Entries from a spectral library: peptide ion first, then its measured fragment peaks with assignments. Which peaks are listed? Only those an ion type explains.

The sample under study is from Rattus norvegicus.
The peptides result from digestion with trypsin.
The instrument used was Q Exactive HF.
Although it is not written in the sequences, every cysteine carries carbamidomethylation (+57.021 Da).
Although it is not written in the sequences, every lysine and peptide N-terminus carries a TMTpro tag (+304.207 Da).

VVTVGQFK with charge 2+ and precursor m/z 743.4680
1485.928 [100] [precursor] 1082.652 [25] [y7] 1035.615 [9] [b7]
1007.621 [3] [a7] 983.584 [25] [y6] 888.547 [18] [b6]
882.536 [15] [y5] 860.551 [4] [a6] 783.468 [45] [y4]
766.441 [2] [y4-NH3] 760.488 [10] [b5] 734.954 [2] [precursor-NH3 2+]
734.465 [2] [precursor-H2O 2+] 726.448 [7] [y3] 709.421 [2] [y3-NH3]
703.467 [17] [b4] 685.457 [10] [b4-H2O] 675.472 [5] [a4]
604.399 [27] [b3] 598.388 [20] [y2] 586.388 [6] [b3-H2O]
503.351 [25] [b2] 475.355 [2] [a2] 451.320 [29] [y1]
404.283 [44] [b1] 376.288 [16] [a1] 305.214 [17] [tag ion]
120.081 [3] [imm. F]
P(correct): 99%

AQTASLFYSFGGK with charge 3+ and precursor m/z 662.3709
1255.665 [6] [b9-H2O] 1109.595 [3] [y7] 1023.579 [29] [b7]
995.585 [4] [a7] 962.527 [12] [y6] 876.510 [56] [b6]
858.500 [41] [b6-H2O] 848.515 [9] [a6] 799.463 [33] [y5]
763.427 [76] [b5] 745.416 [100] [b5-H2O] 712.431 [30] [y4]
676.395 [27] [b4] 658.384 [13] [b4-H2O] 605.358 [19] [b3]
587.347 [4] [b3-H2O] 565.363 [81] [y3] 508.341 [29] [y2]
504.310 [16] [b2] 451.320 [27] [y1] 376.251 [7] [b1]
348.256 [3] [a1] 305.214 [8] [tag ion] 251.103 [4] [YS internal]
201.123 [3] [SL internal] 159.076 [3] [AS internal] 136.076 [40] [imm. Y]
120.081 [97] [imm. F]
P(correct): 99%

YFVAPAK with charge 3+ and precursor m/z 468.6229
785.451 [15] [b4] 757.456 [2] [a4] 714.414 [52] [b3]
690.446 [6] [y4] 686.419 [13] [a3] 619.409 [73] [y3]
615.346 [100] [b2] 601.399 [1] [y3-H2O] 587.351 [15] [a2]
522.357 [57] [y2] 451.320 [43] [y1] 440.283 [11] [a1]
305.214 [9] [tag ion] 169.097 [8] [AP internal] 141.102 [17] [AP-CO internal]
120.081 [18] [imm. F]
P(correct): 98%

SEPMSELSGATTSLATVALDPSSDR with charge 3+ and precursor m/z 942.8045
1748.866 [2] [y18] 1730.855 [2] [y18-H2O] 1677.833 [3] [b14-H2O]
1564.747 [10] [b13-H2O] 1533.777 [4] [y15] 1477.716 [15] [b12-H2O]
1432.727 [6] [y14] 1394.679 [20] [b11] 1376.669 [7] [b11-H2O]
1331.680 [10] [y13] 1293.631 [31] [b10] 1275.621 [4] [b10-H2O]
1265.637 [3] [a10] 1244.648 [9] [y12] 1222.594 [12] [b9]
1204.583 [23] [b9-H2O] 1165.572 [24] [b8] 1147.562 [12] [b8-H2O]
1137.578 [2] [a8] 1131.563 [27] [y11] 1113.553 [3] [y11-H2O]
1078.540 [44] [b7] 1060.526 [25] [y10] 1050.547 [2] [a7]
965.456 [52] [b6] 959.479 [15] [y9] 947.445 [23] [b6-H2O]
937.462 [3] [a6] 860.410 [35] [y8] 836.413 [14] [b5]
818.403 [5] [b5-H2O] 789.373 [13] [y7] 749.382 [23] [b4]
676.289 [15] [y6] 618.342 [6] [b3] 561.262 [100] [y5]
544.234 [4] [y5-NH3] 543.252 [3] [y5-H2O] 521.289 [19] [b2]
392.246 [2] [b1] 317.145 [2] [SGAT internal] 272.122 [3] [PSS internal]
254.113 [2] [PSS-H2O internal] 217.082 [2] [SE internal] 201.123 [2] [LS internal]
199.071 [3] [SE-H2O internal] 185.092 [5] [PS internal] 175.119 [11] [y1]
173.128 [2] [LS-CO internal] 173.092 [2] [AT internal]
P(correct): 99%

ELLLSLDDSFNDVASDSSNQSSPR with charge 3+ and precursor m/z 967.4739
1666.846 [21] [b12] 1463.633 [18] [y14] 1349.593 [19] [y13]
1290.712 [22] [b9] 1272.700 [22] [b9-H2O] 1234.566 [25] [y12]
1203.680 [22] [b8] 1135.498 [100] [y11] 1118.476 [12] [y11-NH3]
1088.653 [23] [b7] 1064.460 [70] [y10] 977.428 [28] [y9]
955.615 [26] [b6-H2O] 862.401 [42] [y8] 860.541 [53] [b5]
842.530 [45] [b5-H2O] 775.368 [13] [y7] 773.509 [94] [b4]
688.338 [8] [y6] 660.425 [78] [b3] 547.341 [33] [b2]
446.236 [12] [y4] 434.257 [14] [b1] 377.146 [8] [FND internal]
359.204 [12] [y3] 305.215 [14] [tag ion] 272.172 [22] [y2]
255.145 [7] [y2-NH3] 230.077 [7] [ND internal] 175.119 [12] [y1]
120.081 [34] [imm. F]
P(correct): 99%

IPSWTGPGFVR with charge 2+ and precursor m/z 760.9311
1520.854 [70] [precursor] 1103.563 [100] [y10] 1086.537 [6] [y10-NH3]
1085.553 [4] [y10-H2O] 1006.511 [4] [y9] 946.535 [3] [b6]
919.478 [4] [y8] 889.510 [2] [b5] 788.463 [2] [b4]
733.399 [4] [y7] 716.372 [2] [y7-NH3] 632.351 [5] [y6]
615.325 [5] [y6-NH3] 602.384 [2] [b3] 575.328 [3] [y5]
558.303 [3] [y5-NH3] 418.298 [42] [b1] 390.303 [24] [a1]
305.214 [17] [tag ion] 302.150 [1] [PGF internal] 175.119 [8] [y1]
159.092 [3] [imm. W] 120.081 [6] [imm. F]
P(correct): 99%